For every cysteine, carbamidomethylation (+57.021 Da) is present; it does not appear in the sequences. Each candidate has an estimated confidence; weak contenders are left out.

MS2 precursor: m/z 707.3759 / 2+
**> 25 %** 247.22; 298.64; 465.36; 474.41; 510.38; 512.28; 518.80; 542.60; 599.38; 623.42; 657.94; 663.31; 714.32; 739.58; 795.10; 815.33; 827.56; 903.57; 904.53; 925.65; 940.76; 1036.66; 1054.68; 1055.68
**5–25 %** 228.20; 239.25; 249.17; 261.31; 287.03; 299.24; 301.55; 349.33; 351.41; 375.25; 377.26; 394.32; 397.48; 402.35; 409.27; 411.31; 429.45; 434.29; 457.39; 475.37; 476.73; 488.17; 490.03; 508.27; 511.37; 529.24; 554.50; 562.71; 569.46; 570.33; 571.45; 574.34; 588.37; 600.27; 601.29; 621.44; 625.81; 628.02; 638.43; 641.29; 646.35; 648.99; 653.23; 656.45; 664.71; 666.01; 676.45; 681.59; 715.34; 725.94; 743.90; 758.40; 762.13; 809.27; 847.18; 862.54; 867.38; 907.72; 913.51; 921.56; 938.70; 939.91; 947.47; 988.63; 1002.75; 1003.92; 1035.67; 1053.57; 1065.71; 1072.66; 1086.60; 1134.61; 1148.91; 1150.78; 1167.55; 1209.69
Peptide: VFINLLDSYSSR - high
Mods: none
Molecular formula: C64H100N16O20
Mass error: +5.1 ppm
Explained intensity: 32%
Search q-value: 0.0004
Precursor neutral mass: 1412.737 Da
Peak assignments: y_3 = 349.33, y_4 = 512.28, y_5 = 599.38, y_6 = 714.32, y_7 = 827.56, y_8 = 940.76, y_9 = 1054.68, y_10 = 1167.55, y_11(2+) = 657.94, b_2 = 247.22, b_4 = 474.41, b_9 = 1065.71, b_4-NH3 = 457.39, b_5-H2O = 569.46, b_5-NH3 = 570.33, b_10-H2O = 1134.61, b_4 13C = 475.37, y_5 13C = 600.27, y_6 13C = 715.34, y_9 13C = 1055.68

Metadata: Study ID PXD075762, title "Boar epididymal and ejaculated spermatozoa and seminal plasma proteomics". This sample is of Sus scrofa domesticus origin. Sample details: strain: Pietrain; material: epididymal spermatozoa; health: mature fertile; fraction: gel band 15; extract: SDS extraction, SDS-PAGE in-gel tryptic digest. Digestion: trypsin. For these measurements the instrument was LTQ Orbitrap Velos and fragmentation was done by CID. The fragment scans are low resolution (about ±0.5 m/z).